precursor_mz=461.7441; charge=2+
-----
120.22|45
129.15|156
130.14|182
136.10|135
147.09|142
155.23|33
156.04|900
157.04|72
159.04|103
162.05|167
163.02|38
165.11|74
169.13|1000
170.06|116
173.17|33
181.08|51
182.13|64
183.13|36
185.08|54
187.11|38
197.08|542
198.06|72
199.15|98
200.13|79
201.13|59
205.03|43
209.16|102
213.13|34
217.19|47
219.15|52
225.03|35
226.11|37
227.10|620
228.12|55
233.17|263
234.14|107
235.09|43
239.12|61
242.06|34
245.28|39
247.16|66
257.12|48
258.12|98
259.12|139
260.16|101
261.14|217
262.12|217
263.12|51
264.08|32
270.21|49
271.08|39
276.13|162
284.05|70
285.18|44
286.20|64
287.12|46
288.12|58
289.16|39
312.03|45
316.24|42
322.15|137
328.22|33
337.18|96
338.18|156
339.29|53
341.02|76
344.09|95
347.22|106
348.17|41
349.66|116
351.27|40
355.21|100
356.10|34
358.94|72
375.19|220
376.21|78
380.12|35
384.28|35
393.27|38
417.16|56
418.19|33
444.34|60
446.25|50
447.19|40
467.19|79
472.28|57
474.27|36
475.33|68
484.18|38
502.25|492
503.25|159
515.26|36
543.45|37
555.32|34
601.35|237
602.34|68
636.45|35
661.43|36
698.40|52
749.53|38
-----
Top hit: (-17.03)-QLPVFQAH
Est. probability: 99%
Modifications: cyclisation to pyroglutamate on the N-terminus
Elemental formula: C44H63N11O11
Monoisotopic mass: 921.4709 Da
Error: +3.0 ppm
Explained intensity: 36%
Peaks accounted for:
156.04 y1
197.08 a2
209.16 y2-H2O
225.03 b2
227.10 y2
322.15 b3
337.18 y3-H2O
338.18 y3-NH3
349.66 y6²⁺
355.21 y3
356.10 y3+i
502.25 y4
503.25 y4+i
601.35 y5
602.34 y5+i
698.40 y6

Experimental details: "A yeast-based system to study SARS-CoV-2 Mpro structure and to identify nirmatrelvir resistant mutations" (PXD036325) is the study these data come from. The study covers Saccharomyces cerevisiae and Caenorhabditis elegans. Recorded for this sample: strain: BY4741 pdr5 deletion; material: whole-cell lysate; medium: SC-Ura with 2% galactose; time: 6 h galactose induction. The peptides were measured on Orbitrap Fusion Lumos. Fragment masses are of low resolution, good to about 0.5 m/z.